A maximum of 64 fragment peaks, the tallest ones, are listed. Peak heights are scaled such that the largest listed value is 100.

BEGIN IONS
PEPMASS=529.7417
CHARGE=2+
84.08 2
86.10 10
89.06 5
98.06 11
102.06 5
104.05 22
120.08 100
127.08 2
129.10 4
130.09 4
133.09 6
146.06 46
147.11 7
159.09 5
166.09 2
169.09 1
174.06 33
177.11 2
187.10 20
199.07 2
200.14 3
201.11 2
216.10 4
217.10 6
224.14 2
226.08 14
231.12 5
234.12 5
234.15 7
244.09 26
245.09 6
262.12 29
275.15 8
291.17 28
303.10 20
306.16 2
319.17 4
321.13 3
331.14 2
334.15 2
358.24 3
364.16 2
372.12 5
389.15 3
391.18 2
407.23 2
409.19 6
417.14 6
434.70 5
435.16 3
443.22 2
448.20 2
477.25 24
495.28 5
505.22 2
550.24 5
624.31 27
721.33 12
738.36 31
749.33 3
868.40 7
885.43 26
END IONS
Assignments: y1 +K (147.11); y2 +S (234.15); y3 +G (291.17); y4 +W (477.25); y5 +F (624.31); y6 +N (738.36); y7 +F (885.43); y7++ (443.22); b1 +(ac)-M (174.06); b2 +F (321.13); b3 +N (435.16); y1-H2O (129.10); y1-NH3 (130.09); y6-NH3 (721.33); y7-NH3 (868.40); y7-NH3++ (434.70); a1 (146.06); int(FN-CO) (234.12); int(FN) (262.12); int(FW-CO) (306.16); int(WGS) (331.14); int(FW) (334.15); int(FWG) (391.18); int(FNF) (409.19); int(NFW) (448.20); int(NFWG) (505.22); immonium K-NH3 (84.08); immonium M (104.05); immonium F (120.08); immonium W (159.09)
Hits:
- (ac)-MFNFWGSK 0.99
Calculated mass: 1057.4691 Da; Cleavages seen: 7 of 7; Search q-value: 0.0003; Order taken from the database: none

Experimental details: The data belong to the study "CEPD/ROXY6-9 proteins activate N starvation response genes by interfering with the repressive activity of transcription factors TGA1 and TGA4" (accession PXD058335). Sample origin: Arabidopsis thaliana. Sample conditions: strain: Col-0; material: root; treatment: biotin 150 µM, 1 h; extract: streptavidin pull-down of biotinylated proteins. Protease used: trypsin. MS instrument: Q Exactive HF. Note that fragments of known charge are reported as if singly charged.